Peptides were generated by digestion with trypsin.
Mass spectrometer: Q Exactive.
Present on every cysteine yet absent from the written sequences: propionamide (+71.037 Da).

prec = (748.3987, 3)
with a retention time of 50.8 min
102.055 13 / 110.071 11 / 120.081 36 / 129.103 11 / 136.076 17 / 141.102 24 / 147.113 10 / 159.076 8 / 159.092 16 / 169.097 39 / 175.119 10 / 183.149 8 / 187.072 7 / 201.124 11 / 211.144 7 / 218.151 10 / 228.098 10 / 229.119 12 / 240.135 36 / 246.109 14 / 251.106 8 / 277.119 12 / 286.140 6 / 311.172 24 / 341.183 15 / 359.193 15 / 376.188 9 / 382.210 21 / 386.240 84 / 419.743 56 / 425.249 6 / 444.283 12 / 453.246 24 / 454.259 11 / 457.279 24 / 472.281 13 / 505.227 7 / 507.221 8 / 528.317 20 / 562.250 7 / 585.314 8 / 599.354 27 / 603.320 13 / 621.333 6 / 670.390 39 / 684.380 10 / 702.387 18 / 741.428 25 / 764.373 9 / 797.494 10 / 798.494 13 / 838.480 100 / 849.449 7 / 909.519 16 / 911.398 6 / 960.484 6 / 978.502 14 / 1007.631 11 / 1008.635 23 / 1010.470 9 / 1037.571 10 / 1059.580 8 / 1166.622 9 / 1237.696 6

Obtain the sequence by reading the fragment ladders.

With m/z 748.3987 and charge 3+, the precursor has a neutral mass of 2242.174 Da.

Starting from water plus a proton (19.018), the y series reads from the C-terminus:
y1 147.113: +128.095 = K
y2 218.151: +71.038 = A
y4 386.240: +168.089 = a mass that would fit A + P
y5 457.279: +71.039 = A
y6 528.317: +71.038 = A
y7 599.354: +71.037 = A
y8 670.390: +71.036 = A
y9 741.428: +71.038 = A
y10 838.480: +97.052 = P
y11 909.519: +71.039 = A
y 1037.571: +128.052 = a mass that would fit Q, or A + G
y 1166.622: +129.051 = E
From the last y ion up to MH+: 1076.56 = an unassigned stretch

Reading the b ions from the N-terminus, with a proton (1.007) as the start:
b2 159.076: +158.069 = a mass that would fit A + S, or G + T
b3 246.109: +87.033 = S
b4 359.193: +113.084 = L/I
b5 472.281: +113.088 = L/I
b6 603.320: +131.039 = M
b7 702.387: +99.067 = V
b8 849.449: +147.062 = F
b9 978.502: +129.053 = E

Joining the ladders at b 978.502 and y 1166.622: 99.06 = V

Reading, N- to C-terminus: <gap 158.069>SLLMVFEVE<gap 128.052>APAAAAA<gap 168.089>AK (unresolved stretches are given as masses). Mass does not tell L from I, so L stands for either.

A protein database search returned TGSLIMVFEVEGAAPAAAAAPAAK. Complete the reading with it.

- TG: calculated 158.069, observed 158.069
- GA: calculated 128.059, observed 128.052
- PA: calculated 168.090, observed 168.089
The whole peptide comes to 2242.167 Da, against 2242.174 measured.

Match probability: 99%
Peak assignments:
- 102.055: imm(E)
- 120.081: imm(F)
- 129.103: y1-H2O
- 141.102: internal AP-CO
- 147.113: y1
- 159.076: b2
- 169.097: internal AP
- 187.072: internal EG
- 201.124: y2-NH3
- 218.151: y2
- 228.098: b3-H2O
- 229.119: internal EV
- 240.135: internal AAP
- 246.109: b3
- 277.119: internal FE
- 286.140: internal VEG
- 311.172: internal AAPA
- 341.183: b4-H2O
- 359.193: b4
- 376.188: internal VFE
- 382.210: internal PAAAA
- 386.240: y4
- 419.743: y10++
- 444.283: a5
- 453.246: internal PAAAAA
- 457.279: y5
- 472.281: b5
- 505.227: internal FEVE
- 528.317: y6
- 585.314: b6-H2O
- 599.354: y7
- 603.320: b6
- 670.390: y8
- 684.380: b7-H2O
- 702.387: b7
- 741.428: y9
- 838.480: y10
- 849.449: b8
- 909.519: y11
- 960.484: b9-H2O
- 978.502: b9
- 1037.571: y13
- 1166.622: y14